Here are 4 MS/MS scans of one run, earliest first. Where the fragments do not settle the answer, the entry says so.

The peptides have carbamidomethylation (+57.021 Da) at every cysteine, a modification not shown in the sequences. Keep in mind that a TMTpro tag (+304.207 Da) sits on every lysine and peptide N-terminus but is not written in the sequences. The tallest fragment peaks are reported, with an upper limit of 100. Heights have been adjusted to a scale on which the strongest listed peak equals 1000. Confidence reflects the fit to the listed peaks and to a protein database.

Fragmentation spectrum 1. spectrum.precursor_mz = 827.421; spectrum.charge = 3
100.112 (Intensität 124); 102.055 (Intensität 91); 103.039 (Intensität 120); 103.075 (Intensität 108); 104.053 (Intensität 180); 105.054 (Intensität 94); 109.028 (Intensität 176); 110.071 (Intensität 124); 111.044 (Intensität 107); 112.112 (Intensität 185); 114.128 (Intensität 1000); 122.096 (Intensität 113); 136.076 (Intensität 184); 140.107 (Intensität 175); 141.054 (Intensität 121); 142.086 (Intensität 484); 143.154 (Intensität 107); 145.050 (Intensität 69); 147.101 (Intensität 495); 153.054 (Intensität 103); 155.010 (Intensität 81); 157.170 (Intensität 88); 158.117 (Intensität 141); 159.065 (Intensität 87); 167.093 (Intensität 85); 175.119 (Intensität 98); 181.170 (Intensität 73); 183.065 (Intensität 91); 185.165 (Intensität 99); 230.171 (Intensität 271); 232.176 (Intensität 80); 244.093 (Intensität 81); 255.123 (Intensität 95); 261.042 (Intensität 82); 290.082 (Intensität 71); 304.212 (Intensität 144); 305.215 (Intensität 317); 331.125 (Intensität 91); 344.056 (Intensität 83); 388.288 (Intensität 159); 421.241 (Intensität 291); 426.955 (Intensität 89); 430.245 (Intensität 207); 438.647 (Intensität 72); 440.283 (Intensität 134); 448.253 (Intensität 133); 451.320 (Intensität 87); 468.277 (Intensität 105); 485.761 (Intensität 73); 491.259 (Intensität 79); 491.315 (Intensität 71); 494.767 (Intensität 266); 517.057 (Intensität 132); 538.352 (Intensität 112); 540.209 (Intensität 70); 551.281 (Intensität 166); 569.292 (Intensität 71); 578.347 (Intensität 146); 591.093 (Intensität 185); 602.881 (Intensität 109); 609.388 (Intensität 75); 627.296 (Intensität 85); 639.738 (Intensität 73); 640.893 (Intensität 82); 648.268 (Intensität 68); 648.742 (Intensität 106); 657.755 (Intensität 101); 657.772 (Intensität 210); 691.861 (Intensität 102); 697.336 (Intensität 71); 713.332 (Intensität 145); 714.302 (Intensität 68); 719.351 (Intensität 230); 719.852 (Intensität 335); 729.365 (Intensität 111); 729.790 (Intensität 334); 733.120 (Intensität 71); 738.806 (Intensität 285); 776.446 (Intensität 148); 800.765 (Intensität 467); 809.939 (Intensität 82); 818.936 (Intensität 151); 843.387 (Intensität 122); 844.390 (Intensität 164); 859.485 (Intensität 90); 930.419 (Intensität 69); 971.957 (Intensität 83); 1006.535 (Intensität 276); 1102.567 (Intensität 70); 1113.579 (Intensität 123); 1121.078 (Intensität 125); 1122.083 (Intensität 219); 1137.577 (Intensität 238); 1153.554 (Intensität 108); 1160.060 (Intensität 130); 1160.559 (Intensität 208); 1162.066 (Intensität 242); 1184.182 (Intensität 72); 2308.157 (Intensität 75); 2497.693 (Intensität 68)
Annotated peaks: whole tag 305.215, imm(Y) 136.076, imm(M) 104.053, b4 isotope 844.390, a1 440.283, b4 843.387, y2 538.352, y5++ 602.881, b1 468.277, imm(E) 102.055, y1 451.320, y3 609.388, b5 930.419
Plausible peptides: {"YMEDSTY(+79.97)YKASK at M+2": 0.70}

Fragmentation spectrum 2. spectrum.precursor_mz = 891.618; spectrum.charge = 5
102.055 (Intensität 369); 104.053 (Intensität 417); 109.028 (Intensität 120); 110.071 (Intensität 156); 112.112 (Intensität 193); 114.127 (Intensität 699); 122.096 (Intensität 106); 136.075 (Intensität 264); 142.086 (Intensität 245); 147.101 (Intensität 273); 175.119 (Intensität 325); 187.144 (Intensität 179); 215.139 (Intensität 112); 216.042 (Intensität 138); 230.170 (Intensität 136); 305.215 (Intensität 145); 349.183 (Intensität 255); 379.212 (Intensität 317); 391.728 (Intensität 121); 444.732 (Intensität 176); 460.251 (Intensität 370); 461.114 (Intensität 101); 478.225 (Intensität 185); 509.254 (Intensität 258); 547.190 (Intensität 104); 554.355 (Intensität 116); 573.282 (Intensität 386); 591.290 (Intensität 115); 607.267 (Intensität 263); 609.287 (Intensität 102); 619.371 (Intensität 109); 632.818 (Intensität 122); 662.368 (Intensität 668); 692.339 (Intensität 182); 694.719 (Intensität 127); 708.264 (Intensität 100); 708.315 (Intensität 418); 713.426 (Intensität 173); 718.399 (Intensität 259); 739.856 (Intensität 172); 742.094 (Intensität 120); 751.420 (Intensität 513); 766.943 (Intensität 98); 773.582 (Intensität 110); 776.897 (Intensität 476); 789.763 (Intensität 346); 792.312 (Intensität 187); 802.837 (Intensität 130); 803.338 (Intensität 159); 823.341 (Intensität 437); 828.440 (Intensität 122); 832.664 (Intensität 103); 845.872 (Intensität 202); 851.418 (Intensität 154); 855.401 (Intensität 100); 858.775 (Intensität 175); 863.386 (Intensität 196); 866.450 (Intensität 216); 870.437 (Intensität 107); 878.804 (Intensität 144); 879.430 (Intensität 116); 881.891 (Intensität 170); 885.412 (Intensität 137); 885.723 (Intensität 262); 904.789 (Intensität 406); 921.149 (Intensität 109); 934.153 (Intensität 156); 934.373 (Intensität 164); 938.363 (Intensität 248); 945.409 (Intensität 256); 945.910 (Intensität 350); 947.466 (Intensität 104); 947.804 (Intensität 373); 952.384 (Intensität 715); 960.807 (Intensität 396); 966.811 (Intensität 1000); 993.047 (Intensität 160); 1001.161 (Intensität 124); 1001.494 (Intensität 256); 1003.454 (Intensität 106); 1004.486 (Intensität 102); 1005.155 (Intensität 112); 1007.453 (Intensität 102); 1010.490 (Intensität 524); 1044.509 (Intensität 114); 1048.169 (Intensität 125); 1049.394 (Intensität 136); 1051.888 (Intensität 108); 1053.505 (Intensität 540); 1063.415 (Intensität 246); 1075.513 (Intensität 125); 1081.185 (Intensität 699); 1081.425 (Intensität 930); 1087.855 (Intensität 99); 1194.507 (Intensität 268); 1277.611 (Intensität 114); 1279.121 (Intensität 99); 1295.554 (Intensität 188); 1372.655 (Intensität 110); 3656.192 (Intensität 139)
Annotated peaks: b18+++ 966.811, y9 1081.425, y8 952.384, b9+++ 662.368, b20+++ 1053.505, b19+++ 1010.490, b12+++ 751.420, b8++ 776.897, y7 823.341, y6 708.315, imm(M) 104.053, b16+++ 904.789, b17+++ 947.804, imm(E) 102.055, b13+++ 789.763, y1 175.119, y10 1194.507, imm(Y) 136.075, y5 607.267, b11+++ 718.399, y3 349.183, y9-H2O 1063.415, b15+++ 866.450, y11 1295.554, y4 478.225, internal-TL-CO 187.144, y8-H2O 934.373, b9++ 993.047, whole tag 305.215, imm(Y(ph)) 216.042, b10+++ 694.719, b5++ 554.355, internal-TL 215.139, internal-DDDD 461.114
Plausible peptides: {"AAIDKSY(+79.97)DKPAVDDDDEGMETLEEDTEESSR at M+1": 0.90, "AAIDKS(+79.97)YDKPAVDDDDEGMETLEEDTEESSR at M+1": 0.05}
The doubt is over which residue is modified.
Formula: C164[13C]21H294N39[15N]6O76PS
Organism: Homo sapiens

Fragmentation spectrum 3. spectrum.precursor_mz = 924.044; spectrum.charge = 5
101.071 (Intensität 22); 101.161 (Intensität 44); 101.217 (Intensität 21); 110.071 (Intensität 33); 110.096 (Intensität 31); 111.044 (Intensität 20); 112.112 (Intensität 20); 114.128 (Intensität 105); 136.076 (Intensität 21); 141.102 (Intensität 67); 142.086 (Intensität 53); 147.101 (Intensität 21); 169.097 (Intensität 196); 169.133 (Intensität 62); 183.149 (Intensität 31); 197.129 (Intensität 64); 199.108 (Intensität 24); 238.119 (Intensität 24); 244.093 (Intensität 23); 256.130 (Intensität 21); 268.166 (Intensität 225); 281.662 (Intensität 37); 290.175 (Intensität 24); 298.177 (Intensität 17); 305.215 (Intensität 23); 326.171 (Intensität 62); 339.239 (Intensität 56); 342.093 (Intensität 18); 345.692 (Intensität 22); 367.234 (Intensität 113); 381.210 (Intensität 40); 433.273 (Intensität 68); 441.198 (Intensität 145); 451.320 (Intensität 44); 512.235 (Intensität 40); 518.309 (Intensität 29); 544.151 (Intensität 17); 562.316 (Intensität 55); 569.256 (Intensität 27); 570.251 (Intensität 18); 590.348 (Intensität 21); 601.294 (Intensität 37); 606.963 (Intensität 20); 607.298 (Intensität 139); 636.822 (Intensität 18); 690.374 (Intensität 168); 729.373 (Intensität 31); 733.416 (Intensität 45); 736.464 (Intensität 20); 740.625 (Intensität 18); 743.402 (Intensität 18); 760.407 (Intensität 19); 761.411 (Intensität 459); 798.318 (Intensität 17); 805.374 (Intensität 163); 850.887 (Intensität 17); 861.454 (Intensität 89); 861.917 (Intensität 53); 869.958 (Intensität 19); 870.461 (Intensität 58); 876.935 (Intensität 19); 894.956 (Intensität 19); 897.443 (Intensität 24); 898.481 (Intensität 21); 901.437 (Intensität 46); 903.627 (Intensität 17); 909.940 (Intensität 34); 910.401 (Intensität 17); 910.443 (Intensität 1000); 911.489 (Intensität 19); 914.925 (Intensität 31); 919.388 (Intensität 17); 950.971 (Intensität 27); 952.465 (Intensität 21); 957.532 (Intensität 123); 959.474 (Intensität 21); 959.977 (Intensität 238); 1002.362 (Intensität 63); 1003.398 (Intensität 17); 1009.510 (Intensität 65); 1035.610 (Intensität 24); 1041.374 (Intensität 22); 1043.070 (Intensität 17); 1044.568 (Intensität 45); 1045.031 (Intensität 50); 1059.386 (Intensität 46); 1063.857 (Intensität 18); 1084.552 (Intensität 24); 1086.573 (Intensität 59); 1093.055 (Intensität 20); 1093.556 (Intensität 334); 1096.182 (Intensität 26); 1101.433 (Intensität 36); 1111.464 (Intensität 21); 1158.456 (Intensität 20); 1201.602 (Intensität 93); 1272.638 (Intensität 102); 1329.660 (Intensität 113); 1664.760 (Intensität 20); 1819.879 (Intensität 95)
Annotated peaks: y12++ 910.443, b4 761.411, y16++ 1093.556, y13++ 959.977, internal-APV 268.166, internal-AP 169.097, b3 690.374, y10++ 805.374, internal-PVED 441.198, y12+++ 607.298, b6 957.532, b10 1329.660, internal-VPAV 367.234, b9 1272.638, y12 1819.879, b8 1201.602, b1 433.273, internal-AP-CO 141.102, y14++ 1009.510, internal-PV 197.129, internal-PV-CO 169.133, internal-PVE 326.171, b7 1086.573, b2 562.316, y11++ 861.917, y15++ 1045.031, y12-H2O++ 901.437, a4 733.416, y1 451.320, internal-PVEDA 512.235, y16+++ 729.373, y6++ 518.309, internal-PVEDAG 569.256, y13-H2O++ 950.971, y27+++ 1096.182, y16-H2O++ 1084.552, internal-GPT-H2O 238.119, y6 1035.610, internal-PT 199.108, whole tag 305.215, internal-NE 244.093, imm(Q) 101.071, internal-GPT 256.130, imm(Y) 136.076, y3 736.464, internal-PTGANE 570.251, b4-H2O 743.402, internal-PLS 298.177
Plausible peptides: {"QEQAPVEDAGPTGANEDDSDVPAVVPLSEY(+79.97)DAVEREK at M+1": 0.90, "QEQAPVEDAGPTGANEDDSDVPAVVPLS(+79.97)EYDAVEREK at M+1": 0.05}
The doubt is over which residue is modified.
Formula: C181[13C]14H307N46[15N]4O76P
Organism: Homo sapiens

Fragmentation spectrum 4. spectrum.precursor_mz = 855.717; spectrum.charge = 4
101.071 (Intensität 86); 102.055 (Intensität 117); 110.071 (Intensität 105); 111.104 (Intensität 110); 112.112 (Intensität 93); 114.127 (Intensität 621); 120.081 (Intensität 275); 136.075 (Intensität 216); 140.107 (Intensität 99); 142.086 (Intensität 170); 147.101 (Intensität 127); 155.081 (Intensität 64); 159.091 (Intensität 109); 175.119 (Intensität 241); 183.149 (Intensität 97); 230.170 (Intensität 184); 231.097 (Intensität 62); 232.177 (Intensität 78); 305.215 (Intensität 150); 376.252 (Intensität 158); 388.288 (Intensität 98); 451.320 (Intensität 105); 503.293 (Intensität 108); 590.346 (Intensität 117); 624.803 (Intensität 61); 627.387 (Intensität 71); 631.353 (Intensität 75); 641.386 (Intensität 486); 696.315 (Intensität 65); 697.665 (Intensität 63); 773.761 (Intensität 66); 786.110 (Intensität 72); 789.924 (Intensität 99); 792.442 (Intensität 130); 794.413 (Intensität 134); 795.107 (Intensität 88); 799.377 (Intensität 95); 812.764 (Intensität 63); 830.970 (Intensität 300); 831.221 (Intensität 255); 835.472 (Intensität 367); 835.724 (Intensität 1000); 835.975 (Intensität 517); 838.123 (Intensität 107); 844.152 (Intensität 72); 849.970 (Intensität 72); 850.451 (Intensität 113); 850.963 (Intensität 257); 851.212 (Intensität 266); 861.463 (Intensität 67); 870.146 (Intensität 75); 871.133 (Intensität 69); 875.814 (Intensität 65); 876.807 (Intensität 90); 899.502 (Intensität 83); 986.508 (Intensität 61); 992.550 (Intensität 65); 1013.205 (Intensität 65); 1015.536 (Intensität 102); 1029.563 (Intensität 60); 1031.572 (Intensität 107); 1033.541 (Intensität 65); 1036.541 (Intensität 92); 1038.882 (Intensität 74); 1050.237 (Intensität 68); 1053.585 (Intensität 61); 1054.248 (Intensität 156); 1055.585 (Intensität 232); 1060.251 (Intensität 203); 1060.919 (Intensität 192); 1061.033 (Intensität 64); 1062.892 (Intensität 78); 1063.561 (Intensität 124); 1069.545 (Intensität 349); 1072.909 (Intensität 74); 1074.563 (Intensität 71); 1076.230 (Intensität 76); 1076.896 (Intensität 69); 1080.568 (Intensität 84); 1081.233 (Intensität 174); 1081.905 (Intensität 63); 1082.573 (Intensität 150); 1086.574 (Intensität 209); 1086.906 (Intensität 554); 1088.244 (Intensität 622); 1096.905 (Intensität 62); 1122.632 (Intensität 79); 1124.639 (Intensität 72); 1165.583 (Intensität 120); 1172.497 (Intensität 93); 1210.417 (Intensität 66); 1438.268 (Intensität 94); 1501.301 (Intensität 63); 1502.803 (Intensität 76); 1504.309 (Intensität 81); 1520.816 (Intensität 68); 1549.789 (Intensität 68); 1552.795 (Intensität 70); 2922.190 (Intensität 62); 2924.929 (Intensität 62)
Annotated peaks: b7++ 641.386, y14++ 1069.545, precursor-H3PO4++++ 830.970, precursor-NH3++++ 851.212, precursor-H2O++++ 850.963, precursor-H3PO4++++ isotope 831.221, y1 175.119, imm(Y) 136.075, b1 376.252, whole tag 305.215, y6 794.413, b5 792.442, y9 1165.583, imm(E) 102.055, y4 503.293, b14+++ 838.123, y8 1036.541, b13+++ 795.107, imm(Q) 101.071, y12++ 899.502, y5 631.353, y11++ 849.970, b15+++ 875.814, y14-NH3++ 1061.033
Plausible peptides: {"ALSSEGKPY(+79.97)VTKEELYQNLTR at M+1": 0.99}
Formula: C131[13C]21H248N31[15N]6O48P
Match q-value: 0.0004
Organism: Homo sapiens

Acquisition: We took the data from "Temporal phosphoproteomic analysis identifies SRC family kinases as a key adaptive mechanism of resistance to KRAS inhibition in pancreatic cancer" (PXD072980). Sample source (organism): Homo sapiens. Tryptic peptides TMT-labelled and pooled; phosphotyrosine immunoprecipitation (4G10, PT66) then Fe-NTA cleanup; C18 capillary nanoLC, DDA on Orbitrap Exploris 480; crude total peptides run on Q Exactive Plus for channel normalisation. Sample details: strain: Panc 04.03; material: pancreatic cancer cells. Protein cleavage by trypsin. The mass spectrometer used was Orbitrap Exploris 480, with HCD as the fragmentation method.